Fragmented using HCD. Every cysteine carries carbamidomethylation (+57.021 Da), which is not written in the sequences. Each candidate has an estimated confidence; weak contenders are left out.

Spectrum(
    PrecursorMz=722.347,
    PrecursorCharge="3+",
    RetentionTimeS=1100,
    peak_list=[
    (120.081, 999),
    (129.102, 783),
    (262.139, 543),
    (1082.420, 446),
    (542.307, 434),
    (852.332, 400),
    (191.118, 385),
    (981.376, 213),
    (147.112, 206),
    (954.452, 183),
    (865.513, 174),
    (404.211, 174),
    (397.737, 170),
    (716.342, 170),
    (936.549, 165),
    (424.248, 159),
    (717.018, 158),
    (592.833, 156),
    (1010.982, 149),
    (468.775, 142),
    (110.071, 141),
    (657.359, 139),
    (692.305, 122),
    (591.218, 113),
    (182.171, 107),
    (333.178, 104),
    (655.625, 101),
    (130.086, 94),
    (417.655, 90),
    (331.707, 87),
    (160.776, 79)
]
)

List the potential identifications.
FAKRYKAAFTECCQAADK [99%]

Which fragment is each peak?
m/z 120.081: imm. F
m/z 129.102: y1-H2O
m/z 130.086: y1-NH3
m/z 147.112: y1
m/z 191.118: a2
m/z 262.139: y2
m/z 333.178: y3
m/z 397.737: b6^2
m/z 404.211: y4
m/z 424.248: b7-H2O^2
m/z 468.775: b8^2
m/z 542.307: b9^2
m/z 592.833: b10^2
m/z 657.359: b11^2
m/z 692.305: y6
m/z 716.342: precursor-H2O^3
m/z 852.332: y7
m/z 865.513: b7
m/z 936.549: b8
m/z 981.376: y8
m/z 1082.420: y9

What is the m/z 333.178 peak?
It is y3 at m/z 333.178: the last 3 residues (ADK), charge 1+.